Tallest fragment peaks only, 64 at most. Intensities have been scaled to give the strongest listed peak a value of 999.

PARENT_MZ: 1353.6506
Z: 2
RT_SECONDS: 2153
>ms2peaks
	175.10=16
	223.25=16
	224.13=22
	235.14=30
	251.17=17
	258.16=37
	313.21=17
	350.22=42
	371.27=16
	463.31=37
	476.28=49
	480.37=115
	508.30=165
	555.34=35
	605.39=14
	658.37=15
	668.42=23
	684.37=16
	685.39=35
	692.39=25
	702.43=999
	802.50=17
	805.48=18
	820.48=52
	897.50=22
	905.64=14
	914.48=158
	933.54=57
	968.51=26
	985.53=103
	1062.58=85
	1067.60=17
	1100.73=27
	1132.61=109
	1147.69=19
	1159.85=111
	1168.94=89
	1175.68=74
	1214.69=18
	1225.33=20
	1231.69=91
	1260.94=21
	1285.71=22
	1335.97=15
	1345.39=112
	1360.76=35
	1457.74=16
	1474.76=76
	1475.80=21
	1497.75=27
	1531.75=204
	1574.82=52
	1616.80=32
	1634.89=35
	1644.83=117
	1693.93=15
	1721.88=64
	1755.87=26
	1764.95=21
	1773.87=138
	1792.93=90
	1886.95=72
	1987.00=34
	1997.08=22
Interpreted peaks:
175.10,y1
258.16,b2
371.27,b3
476.28,y4
480.37,a4
508.30,b4
684.37,y6-H2O
685.39,y6-NH3
692.39,b6
702.43,y6
802.50,b7-H2O
820.48,b7
897.50,y8-NH3
914.48,y8
933.54,b8
968.51,y9-NH3
985.53,y9
1062.58,b9
1132.61,y10
1147.69,a10
1159.85,y21-H2O²⁺
1168.94,y21²⁺
1175.68,b10
1231.69,y11
1260.94,y23²⁺
1360.76,y12
1474.76,y13
1475.80,b13
1531.75,y14
1574.82,b14
1644.83,y15
1721.88,b15
1755.87,y16-H2O
1764.95,a16
1773.87,y16
1792.93,b16
1886.95,y17
1987.00,b18-H2O
1997.08,y18-H2O
Candidates, best first:
1) WAIHPSQIEIGNEVFAPDPETAER [90%]
Modified residues: none
Chemical formula: C121H180N32O39
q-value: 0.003
Neutral mass: 2705.287 Da

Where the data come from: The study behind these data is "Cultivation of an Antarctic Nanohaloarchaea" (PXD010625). Sample details: run type: fraction series; organism: Candidatus Nanohaloarchaeum antarcticus with Halorubrum lacusprofundi (enrichment co-culture); material: cells (whole cell protein extract); extract: SDS-PAGE gel slice, in-gel trypsin digest; fraction: gel slice below 52 kDa. Proteolysis was carried out with trypsin. Spectra were acquired on Orbitrap Fusion Lumos. Expect fragment mass errors of up to 0.5 m/z.